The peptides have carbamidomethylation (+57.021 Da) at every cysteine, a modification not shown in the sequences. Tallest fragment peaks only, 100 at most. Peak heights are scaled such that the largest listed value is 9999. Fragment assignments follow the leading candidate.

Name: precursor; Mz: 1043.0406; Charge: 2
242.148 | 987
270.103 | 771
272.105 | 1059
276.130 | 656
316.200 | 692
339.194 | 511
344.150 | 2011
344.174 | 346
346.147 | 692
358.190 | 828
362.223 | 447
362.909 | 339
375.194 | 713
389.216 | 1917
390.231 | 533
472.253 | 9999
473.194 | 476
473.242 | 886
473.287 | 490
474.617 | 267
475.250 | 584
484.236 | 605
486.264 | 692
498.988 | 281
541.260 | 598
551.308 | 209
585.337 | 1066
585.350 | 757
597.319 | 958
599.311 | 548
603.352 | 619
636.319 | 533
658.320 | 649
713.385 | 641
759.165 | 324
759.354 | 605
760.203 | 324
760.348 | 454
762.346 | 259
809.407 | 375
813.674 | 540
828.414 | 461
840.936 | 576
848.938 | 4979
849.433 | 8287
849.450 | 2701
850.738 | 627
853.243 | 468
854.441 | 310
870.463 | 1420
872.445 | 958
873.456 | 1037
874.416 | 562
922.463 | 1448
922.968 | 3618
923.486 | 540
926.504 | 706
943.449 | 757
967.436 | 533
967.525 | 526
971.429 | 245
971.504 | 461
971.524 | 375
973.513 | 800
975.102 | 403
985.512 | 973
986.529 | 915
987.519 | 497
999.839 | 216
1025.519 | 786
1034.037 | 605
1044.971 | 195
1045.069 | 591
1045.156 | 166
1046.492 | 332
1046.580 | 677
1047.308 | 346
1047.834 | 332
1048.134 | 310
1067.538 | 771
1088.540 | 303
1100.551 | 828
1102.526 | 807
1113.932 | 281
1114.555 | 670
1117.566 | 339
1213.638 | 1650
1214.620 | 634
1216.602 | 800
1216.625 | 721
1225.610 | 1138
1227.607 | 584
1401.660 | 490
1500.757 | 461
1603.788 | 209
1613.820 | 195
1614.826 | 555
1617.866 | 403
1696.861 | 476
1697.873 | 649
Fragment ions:
mz,ion
472.253,y4
585.337,y5
870.463,y8
971.524,y9
1100.551,y10
1213.638,y11
1696.861,y16
848.938,y16^2
922.463,y17^2
242.148,b3
389.216,b4
486.264,b5
658.320,b7
759.354,b8
872.445,b9
985.512,b10
1114.555,b11
1401.660,b14
1500.757,b15
1613.820,b16
854.441,b9-H2O
967.525,b10-H2O
1034.037,precursor-H2O^2
270.103,int. PGD
484.236,int. PGDTI
597.319,int. PGDTIL
849.433,y16^2 13C
873.456,b9 13C
1697.873,y16 13C
Interpretation: AGIFPGDTILETGEVIPPMK (confidence 99%)
Theoretical neutral mass: 2084.0864 Da
Precursor mass error: -9.5 ppm
Bonds covered: 12 of 19
Order not fixed by the main ion series: A1-I3, G6-D7, G13-E14, P17-K20

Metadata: Conditions of this sample: organism: Macaca fascicularis; material: sperm. Digestion was done with trypsin. What were the spectra measured on? timsTOF Pro.